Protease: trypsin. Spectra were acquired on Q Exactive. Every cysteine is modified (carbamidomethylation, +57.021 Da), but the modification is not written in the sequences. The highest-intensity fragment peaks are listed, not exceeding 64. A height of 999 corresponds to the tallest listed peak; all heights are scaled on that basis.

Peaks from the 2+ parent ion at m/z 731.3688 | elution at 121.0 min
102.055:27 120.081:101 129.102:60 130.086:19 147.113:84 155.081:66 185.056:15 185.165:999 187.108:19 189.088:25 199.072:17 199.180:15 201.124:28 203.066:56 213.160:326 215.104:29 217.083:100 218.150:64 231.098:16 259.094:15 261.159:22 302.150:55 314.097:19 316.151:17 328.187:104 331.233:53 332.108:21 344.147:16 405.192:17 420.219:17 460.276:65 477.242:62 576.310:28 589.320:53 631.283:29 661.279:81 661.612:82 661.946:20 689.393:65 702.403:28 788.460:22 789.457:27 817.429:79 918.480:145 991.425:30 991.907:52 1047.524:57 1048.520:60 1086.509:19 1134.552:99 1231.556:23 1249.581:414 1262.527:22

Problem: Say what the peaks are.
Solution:
  147.113 y1 +K
  218.150 y2 +A
  331.233 y3 +L
  460.276 y4 +E
  589.320 y5 +E
  702.403 y6 +L
  817.429 y7 +D
  918.480 y8 +T
  1047.524 y9 +E
  1134.552 y10 +S
  1249.581 y11 +D
  213.160 b2 +LV
  328.187 b3 +D
  129.102 y1-H2O
  130.086 y1-NH3
  201.124 y2-NH3
  185.165 a2
  185.056 internal DS-H2O
  187.108 internal VD-CO
  189.088 internal SE-CO
  199.072 internal SE-H2O
  203.066 internal DS
  215.104 internal VD
  217.083 internal SE
  231.098 internal ET
  259.094 internal EE
  314.097 internal DSE-H2O
  332.108 internal DSE
  102.055 immonium E
  1048.520 y9 iso1

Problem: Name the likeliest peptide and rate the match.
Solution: LVDSETDLEELAK
Match confidence: 0.99
Alternatives: none